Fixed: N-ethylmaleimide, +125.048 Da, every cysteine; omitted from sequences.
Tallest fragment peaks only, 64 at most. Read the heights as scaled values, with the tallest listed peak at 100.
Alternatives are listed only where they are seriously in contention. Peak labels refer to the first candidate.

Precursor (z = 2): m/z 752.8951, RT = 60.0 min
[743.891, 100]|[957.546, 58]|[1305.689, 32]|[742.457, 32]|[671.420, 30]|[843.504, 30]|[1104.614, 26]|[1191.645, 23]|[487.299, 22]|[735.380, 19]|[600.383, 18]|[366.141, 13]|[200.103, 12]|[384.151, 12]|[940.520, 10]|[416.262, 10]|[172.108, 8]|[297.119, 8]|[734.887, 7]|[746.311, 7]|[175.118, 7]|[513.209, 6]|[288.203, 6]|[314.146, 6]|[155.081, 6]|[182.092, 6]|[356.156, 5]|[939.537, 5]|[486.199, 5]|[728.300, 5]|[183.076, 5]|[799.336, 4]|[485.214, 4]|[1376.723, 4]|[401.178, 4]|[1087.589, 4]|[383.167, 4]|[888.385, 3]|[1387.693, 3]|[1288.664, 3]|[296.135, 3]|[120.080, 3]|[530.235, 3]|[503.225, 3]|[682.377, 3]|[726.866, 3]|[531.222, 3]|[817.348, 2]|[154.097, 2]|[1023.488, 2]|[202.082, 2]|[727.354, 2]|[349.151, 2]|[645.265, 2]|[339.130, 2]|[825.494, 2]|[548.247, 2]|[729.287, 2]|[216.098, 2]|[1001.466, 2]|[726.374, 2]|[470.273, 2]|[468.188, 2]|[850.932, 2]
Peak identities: 175.118 is y1 | 288.203 is y2 | 416.262 is y3 | 487.299 is y4 | 600.383 is y5 | 671.420 is y6 | 742.457 is y7 | 843.504 is y8 | 957.546 is y9 | 1104.614 is y10 | 1191.645 is y11 | 1305.689 is y12 | 1376.723 is y13 | 200.103 is b2 | 314.146 is b3 | 401.178 is b4 | 548.247 is b5 | 470.273 is y4-17 | 825.494 is y8-18 | 939.537 is y9-18 | 940.520 is y9-17 | 1087.589 is y10-17 | 1288.664 is y12-17 | 182.092 is b2-18 | 183.076 is b2-17 | 296.135 is b3-18 | 297.119 is b3-17 | 383.167 is b4-18 | 384.151 is b4-17 | 530.235 is b5-18 | 531.222 is b5-17 | 645.265 is b6-17 | 746.311 is b7-17 | 817.348 is b8-17 | 888.385 is b9-17 | 1001.466 is b10-17 | 172.108 is a2 | 743.891 is p-18^2+ | 202.082 is internal NS | 216.098 is internal NT | 349.151 is internal NSF | 120.080 is immonium F
Plausible peptides:
  QANSFNTAALAQLR: near certain, 99%
Calculated monoisotopic mass: 1503.7794 Da
Precursor error: -2.5 ppm
Intensity explained: 84%
Precursor neutral mass: 1503.776 Da
Order not shown by the fragments: none

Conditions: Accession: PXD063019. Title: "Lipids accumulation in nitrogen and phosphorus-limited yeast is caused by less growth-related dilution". Species in the dataset: Yarrowia lipolytica and Rhodotorula toruloides. Enzymatic digestion was performed using trypsin. Ion dissociation was performed by HCD.